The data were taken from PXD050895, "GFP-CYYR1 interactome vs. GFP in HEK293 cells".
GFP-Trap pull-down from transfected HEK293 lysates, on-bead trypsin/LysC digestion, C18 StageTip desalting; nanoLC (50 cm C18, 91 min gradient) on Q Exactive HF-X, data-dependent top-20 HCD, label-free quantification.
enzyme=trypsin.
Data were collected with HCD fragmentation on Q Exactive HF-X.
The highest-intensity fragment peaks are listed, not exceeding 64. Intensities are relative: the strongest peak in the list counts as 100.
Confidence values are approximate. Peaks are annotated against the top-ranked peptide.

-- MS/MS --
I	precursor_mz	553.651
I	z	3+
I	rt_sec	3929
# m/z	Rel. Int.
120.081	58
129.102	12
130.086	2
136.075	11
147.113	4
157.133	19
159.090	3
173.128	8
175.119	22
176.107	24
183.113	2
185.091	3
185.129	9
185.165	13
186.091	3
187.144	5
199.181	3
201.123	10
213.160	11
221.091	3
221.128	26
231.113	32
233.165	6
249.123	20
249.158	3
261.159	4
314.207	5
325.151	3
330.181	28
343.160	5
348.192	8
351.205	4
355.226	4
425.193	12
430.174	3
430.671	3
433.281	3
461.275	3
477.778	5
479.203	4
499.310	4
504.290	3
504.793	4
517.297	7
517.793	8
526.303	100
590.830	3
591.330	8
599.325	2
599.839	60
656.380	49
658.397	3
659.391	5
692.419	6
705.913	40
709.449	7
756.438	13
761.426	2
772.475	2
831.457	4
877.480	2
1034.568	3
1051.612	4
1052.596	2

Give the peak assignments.
y1 175.119, y4 499.310, y6 709.449, y6++ 355.226, y9++ 477.778, y10++ 526.303, y11++ 599.839, y12++ 656.380, y13++ 705.913, y14++ 756.438, b2 249.123, b3 348.192, b4 461.275, y6-NH3 692.419, y10-NH3 1034.568, y10-H2O++ 517.297, y10-NH3++ 517.793, y11-H2O++ 590.830, y11-NH3++ 591.330, b2-H2O 231.113, b3-H2O 330.181, a2 221.128, a4 433.281, int TV-CO 173.128, int TV-H2O 183.113, int PS 185.091, int VL-CO 185.165, int TV 201.123, int VL 213.160, int LF-CO 233.165, int LF 261.159, int TVL 314.207, int PSGT 343.160, immonium F 120.081

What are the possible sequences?
1. FTVLFPSGTPLPARR	99%

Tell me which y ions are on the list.
y1, y4, y6, y9, y10, y11, y12, y13 and y14.